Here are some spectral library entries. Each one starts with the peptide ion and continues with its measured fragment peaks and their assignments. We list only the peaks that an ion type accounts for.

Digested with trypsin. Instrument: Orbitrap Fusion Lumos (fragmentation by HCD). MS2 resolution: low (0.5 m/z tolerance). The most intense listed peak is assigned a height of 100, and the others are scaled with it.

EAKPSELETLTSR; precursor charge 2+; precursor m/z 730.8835
173.12 (2%) = a2, 175.10 (2%) = y1, 311.23 (3%) = b3-H2O,
363.22 (2%) = y3, 476.38 (3%) = y4, 496.30 (3%) = b5-NH3,
567.08 (15%) = y10++, 577.38 (6%) = y5, 578.36 (3%) = y5 isotope,
631.12 (18%) = y11++, 706.44 (6%) = y6, 707.39 (3%) = y6 isotope,
722.11 (38%) = precursor-H2O++, 819.54 (10%) = y7, 820.49 (4%) = y7 isotope,
948.52 (6%) = y8, 949.44 (4%) = y8 isotope, 1035.57 (13%) = y9,
1036.54 (7%) = y9 isotope, 1114.62 (5%) = y10-H2O, 1132.68 (100%) = y10,
1133.61 (70%) = y10 isotope
Confidence: almost certain

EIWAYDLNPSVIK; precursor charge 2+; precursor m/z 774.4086
159.10 (78%) = imm(W), 215.24 (43%) = a2, 225.17 (4%) = b2-H2O,
243.17 (15%) = b2, 260.23 (10%) = y2, 359.29 (4%) = y3,
411.28 (35%) = b3-H2O, 429.24 (18%) = b3, 430.25 (4%) = b3 isotope,
482.30 (14%) = b4-H2O, 483.33 (3%) = b4-H2O isotope, 500.30 (19%) = b4,
501.26 (4%) = b4 isotope, 543.46 (64%) = y5, 544.45 (16%) = y5 isotope,
560.36 (3%) = y10++, 640.48 (4%) = y6-NH3, 657.43 (28%) = y6,
658.41 (7%) = y6 isotope, 770.55 (30%) = y7, 771.49 (13%) = y7 isotope,
885.58 (54%) = y8, 886.52 (20%) = y8 isotope, 1030.63 (3%) = y9-H2O,
1048.63 (100%) = y9, 1049.64 (46%) = y9 isotope, 1119.67 (66%) = y10,
1120.68 (37%) = y10 isotope, 1305.73 (30%) = y11, 1306.73 (19%) = y11 isotope
Confidence: almost certain

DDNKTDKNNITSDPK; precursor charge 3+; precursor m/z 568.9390
226.16 (18%) = y2-H2O, 231.09 (3%) = b2, 244.21 (100%) = y2,
345.12 (3%) = b3, 446.28 (3%) = y4, 455.22 (5%) = b4-H2O,
466.33 (4%) = b8++, 473.19 (4%) = b4, 523.50 (10%) = b9++,
547.35 (13%) = y5, 557.50 (8%) = y10-H2O++, 574.34 (4%) = b5,
580.04 (9%) = b10++, 617.00 (14%) = y11++, 630.48 (5%) = b11++,
660.46 (4%) = y6, 673.97 (8%) = b12++, 689.34 (7%) = b6,
731.54 (75%) = b13++, 774.48 (4%) = y7, 888.45 (5%) = y8,
1158.53 (3%) = b10
Confidence: almost certain

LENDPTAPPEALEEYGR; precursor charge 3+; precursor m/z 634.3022
243.17 (15%) = b2, 357.10 (18%) = b3, 395.23 (14%) = y3,
472.16 (19%) = b4, 506.24 (17%) = y4-H2O, 533.05 (23%) = b10++,
580.88 (100%) = y10++, 616.40 (65%) = y11++, 625.04 (35%) = b12++,
653.36 (24%) = y5, 741.31 (41%) = b7, 766.40 (26%) = y6,
837.54 (34%) = y7, 966.44 (21%) = y8, 1063.57 (65%) = y9,
1160.59 (20%) = y10
Confidence: almost certain